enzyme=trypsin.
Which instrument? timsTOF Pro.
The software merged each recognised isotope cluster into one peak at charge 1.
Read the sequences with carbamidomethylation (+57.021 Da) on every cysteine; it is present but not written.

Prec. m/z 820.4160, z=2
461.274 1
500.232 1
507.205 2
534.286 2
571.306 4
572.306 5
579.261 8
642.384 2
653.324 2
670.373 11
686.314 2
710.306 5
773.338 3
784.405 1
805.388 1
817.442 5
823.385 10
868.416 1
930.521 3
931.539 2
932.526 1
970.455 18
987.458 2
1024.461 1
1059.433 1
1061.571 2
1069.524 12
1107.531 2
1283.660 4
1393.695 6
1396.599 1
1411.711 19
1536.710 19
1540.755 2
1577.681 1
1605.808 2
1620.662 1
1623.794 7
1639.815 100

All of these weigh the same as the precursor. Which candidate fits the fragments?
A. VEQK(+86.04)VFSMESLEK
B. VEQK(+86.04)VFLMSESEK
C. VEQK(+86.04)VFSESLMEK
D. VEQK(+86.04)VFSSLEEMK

B. Looking at matched b and y ions, we get 9 for A, 13 for B, 9 for C and 9 for D.

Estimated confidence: very likely
Fragment matches: 461.274 -> internal K(+86.04)VF; 571.306 -> b4; 579.261 -> y5; 642.384 -> a5; 670.373 -> b5; 710.306 -> y6; 817.442 -> b6; 823.385 -> y7; 930.521 -> b7; 970.455 -> y8; 1061.571 -> b8; 1069.524 -> y9; 1283.660 -> y10; 1393.695 -> y11-18; 1411.711 -> y11; 1540.755 -> y12; 1639.815 -> parent